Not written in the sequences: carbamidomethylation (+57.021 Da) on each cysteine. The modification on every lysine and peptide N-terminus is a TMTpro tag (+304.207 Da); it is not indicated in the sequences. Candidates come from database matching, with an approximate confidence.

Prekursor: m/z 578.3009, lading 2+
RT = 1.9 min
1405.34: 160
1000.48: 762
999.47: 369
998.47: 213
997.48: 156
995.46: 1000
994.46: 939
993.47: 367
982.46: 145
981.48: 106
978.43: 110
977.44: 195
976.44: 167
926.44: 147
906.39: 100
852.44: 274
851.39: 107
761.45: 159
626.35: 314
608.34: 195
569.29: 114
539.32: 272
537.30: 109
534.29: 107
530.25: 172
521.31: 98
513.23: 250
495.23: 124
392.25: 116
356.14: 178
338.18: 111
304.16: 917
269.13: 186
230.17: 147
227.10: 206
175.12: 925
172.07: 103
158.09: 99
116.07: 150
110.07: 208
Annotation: 175.12 y1 +R; 304.16 y2 +E; 530.25 y4 +PE; 392.25 b1 +S; 539.32 b2 +F; 626.35 b3 +S; 852.44 b5 +PE; 981.48 b6 +E; 158.09 y1-NH3; 513.23 y4-NH3; 521.31 b2-H2O; 608.34 b3-H2O; 569.29 p-H2O²⁺; 356.14 int. PEE
Shortlist:
1. SFSPEER (prob. 98%)
Modified residues: only the fixed ones
Molecular formula: C44[13C]7H79N11[15N]2O17
Mass error: -1.7 ppm
Matched intensity: 38%
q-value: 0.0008
Protein match: Tight junction protein 2 (TJP2, Q9UDY2)
Residues: 413-419
Precursor neutral mass: 1154.587 Da
Residues whose order the peaks leave open: P4-E5

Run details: Source species: Homo sapiens. Urea lysis, LysC/trypsin digestion, HLB desalting, TMT labelling with a pooled internal standard per batch, high-pH reversed-phase offline fractionation, nano C18 180-min gradient, data-dependent HCD MS/MS on Orbitrap Astral. Sample details: run type: fraction series; material: spinal cord tissue; extract: high-pH reversed-phase peptide fraction; fraction: 49. Enzymatic digestion was performed using trypsin. Precursors were fragmented using HCD; instrument: Orbitrap Astral.